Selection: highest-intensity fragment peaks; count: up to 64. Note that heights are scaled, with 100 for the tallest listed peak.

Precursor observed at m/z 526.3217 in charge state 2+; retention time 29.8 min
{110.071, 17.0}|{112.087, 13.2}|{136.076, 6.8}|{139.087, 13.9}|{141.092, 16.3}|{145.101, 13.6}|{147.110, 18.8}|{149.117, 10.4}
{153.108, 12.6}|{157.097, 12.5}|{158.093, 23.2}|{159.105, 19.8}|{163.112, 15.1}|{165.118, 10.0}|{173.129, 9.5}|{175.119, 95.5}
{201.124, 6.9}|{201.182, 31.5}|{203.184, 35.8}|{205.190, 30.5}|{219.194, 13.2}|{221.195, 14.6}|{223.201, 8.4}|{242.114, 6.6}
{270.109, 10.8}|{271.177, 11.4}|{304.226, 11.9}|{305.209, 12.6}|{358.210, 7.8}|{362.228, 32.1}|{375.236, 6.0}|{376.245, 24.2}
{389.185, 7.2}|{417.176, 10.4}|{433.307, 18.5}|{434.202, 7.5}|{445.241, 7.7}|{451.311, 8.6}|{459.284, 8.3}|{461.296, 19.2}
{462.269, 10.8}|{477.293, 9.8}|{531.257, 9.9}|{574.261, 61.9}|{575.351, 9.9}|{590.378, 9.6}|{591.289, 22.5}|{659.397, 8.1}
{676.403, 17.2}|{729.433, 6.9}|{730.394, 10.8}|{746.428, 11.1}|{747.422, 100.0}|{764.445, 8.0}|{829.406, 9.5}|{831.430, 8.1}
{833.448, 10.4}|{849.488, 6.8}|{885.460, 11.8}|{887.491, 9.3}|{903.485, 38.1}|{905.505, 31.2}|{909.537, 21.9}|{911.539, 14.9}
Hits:
#1 [+304.2054]-ATLSSIR | confident, 99%
PTMs: an iTRAQ 8-plex tag on the N-terminus | Mass error: -4.9 ppm | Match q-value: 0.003 | Order not fixed by the main ion series: none
Ions assigned:
175.119	y1
376.245	b1
158.093	y1-17
676.403	y6
112.087	immonium R-17
271.177	y2-17
746.428	b5-18
462.269	y4
575.351	y5
477.293	b2
590.378	b3
459.284	b2-18
659.397	b4-18
764.445	b5
358.210	y3-17
445.241	y4-17
375.236	y3

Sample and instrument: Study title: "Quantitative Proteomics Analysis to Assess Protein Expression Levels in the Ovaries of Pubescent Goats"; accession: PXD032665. Organism: Capra hircus. Experimental condition: strain: Anhui white goat; material: ovary; itraq mix: prepubertal and pubertal ovaries. The peptides result from digestion with trypsin. Note that the instrument was Q Exactive HF.